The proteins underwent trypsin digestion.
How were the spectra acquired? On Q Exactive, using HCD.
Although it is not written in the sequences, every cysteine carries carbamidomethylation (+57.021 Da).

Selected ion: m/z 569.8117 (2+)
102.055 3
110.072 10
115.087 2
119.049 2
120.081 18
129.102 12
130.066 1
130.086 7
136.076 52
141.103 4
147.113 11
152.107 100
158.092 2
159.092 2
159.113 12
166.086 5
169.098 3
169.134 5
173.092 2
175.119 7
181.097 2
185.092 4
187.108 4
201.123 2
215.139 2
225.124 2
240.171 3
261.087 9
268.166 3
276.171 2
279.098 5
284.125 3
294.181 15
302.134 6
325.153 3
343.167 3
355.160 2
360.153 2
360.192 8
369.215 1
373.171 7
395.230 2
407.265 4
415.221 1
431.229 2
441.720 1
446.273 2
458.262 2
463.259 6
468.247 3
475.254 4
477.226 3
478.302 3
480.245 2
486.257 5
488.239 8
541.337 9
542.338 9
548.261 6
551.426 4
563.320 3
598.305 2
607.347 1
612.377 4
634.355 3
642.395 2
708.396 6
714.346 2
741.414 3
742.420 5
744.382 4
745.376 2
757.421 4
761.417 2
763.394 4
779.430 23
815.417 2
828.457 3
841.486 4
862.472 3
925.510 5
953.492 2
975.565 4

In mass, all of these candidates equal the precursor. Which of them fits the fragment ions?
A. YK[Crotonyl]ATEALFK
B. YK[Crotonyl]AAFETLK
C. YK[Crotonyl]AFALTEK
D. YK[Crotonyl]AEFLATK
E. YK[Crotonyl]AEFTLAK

Option A.

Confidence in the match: 99%
Assigned peaks: 102.055 (Imm-E), 120.081 (Imm-F), 129.102 (y1-H2O), 130.086 (y1-NH3), 136.076 (Imm-Y), 147.113 (y1), 276.171 (y2-H2O), 284.125 (internal ATE-H2O), 294.181 (y2), 302.134 (internal ATE), 343.167 (b2-NH3), 360.192 (b2), 369.215 (internal K[Crotonyl]AT), 373.171 (internal ATEA), 407.265 (y3), 415.221 (internal TEAL), 431.229 (b3), 478.302 (y4), 607.347 (y5), 708.396 (y6), 714.346 (b6-H2O), 761.417 (y7-H2O), 779.430 (y7)